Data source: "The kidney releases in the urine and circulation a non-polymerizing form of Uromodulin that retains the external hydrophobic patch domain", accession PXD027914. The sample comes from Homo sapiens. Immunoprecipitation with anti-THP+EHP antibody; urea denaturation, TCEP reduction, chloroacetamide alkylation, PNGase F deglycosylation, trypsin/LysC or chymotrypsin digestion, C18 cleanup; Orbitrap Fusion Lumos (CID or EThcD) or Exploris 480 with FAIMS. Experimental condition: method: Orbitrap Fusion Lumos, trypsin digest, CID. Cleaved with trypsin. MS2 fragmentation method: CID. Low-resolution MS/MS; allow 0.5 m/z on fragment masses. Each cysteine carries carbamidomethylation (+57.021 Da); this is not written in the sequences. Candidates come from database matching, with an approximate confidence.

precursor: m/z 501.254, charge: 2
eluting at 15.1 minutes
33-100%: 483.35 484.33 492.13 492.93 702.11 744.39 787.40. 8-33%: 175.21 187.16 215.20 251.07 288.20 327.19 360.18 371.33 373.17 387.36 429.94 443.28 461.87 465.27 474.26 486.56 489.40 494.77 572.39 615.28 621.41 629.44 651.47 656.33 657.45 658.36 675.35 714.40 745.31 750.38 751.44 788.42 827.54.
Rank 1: GAEDGGQVLR, 99%
Formula: C40H68N14O16; Backbone bonds with an ion: 6 of 9; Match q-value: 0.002; From protein: Alpha-2-macroglobulin (A2M, Q7SIH1); Residues: 931-940; Protein's organism: Bos taurus; Measured neutral mass: 1000.493 Da; Peptide ends: one end was not made by the enzyme
Ion assignments: 175.21 is y1 +R | 288.20 is y2 +L | 387.36 is y3 +V | 572.39 is y5 +GQ | 629.44 is y6 +G | 744.39 is y7 +D | 373.17 is b4 | 615.28 is b7 +GGQ | 714.40 is b8 +V | 827.54 is b9 +L | 492.13 is parent-H2O 2+ | 745.31 is y7 isotope